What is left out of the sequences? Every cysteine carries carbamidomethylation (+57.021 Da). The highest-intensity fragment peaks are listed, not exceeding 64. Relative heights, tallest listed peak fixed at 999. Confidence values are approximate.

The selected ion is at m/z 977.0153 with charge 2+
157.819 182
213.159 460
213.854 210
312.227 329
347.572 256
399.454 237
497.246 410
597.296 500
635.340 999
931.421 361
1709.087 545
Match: VIVTNSIDETFVPYVEK
P(correct): 60%
Peak identities: y5 635.340, b2 213.159, b3 312.227

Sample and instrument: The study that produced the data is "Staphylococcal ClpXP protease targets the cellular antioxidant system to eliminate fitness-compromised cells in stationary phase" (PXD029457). The sample is from Staphylococcus aureus. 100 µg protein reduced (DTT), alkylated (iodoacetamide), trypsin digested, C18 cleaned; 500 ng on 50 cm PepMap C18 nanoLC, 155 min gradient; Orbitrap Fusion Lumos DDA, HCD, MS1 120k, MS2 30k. The proteins were cleaved with trypsin. The instrument was Orbitrap Fusion Lumos.